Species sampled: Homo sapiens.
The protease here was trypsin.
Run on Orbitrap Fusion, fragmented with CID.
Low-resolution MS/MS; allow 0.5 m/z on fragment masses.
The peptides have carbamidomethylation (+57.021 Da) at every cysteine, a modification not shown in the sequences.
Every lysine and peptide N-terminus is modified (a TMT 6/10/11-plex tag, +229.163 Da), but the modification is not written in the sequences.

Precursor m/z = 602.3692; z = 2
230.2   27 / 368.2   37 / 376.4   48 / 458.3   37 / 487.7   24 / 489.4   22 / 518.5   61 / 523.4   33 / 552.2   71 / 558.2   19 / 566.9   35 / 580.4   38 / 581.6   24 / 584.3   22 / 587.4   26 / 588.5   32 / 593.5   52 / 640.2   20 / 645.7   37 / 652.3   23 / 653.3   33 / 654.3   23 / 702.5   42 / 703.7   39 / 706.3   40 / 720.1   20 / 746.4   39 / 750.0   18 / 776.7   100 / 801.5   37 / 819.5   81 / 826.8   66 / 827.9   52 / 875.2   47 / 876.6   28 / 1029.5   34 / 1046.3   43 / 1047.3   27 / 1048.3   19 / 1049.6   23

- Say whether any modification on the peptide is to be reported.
  None to report.

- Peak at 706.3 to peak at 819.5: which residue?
  The spacing of 113.2 matches leucine or isoleucine (L/I), whose residue mass is 113.1.

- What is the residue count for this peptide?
  Its length is 8 residues.

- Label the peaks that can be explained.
  746.4 = y_6; 875.2 = y_7 +E; 458.3 = b_2 +VE; 706.3 = b_4 +FT; 819.5 = b_5 +I; 1029.5 = b_7 +PL; 587.4 = b_3-H2O; 593.5 = p-H2O++

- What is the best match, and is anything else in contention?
  VEFTIPLR
Assignment confidence: almost certain

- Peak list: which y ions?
  y6 and y7.

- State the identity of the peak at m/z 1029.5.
  That peak, m/z 1029.5, is b_7: the first 7 residues (VEFTIPL), charge 1+.

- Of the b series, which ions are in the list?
  b2, b4, b5 and b7.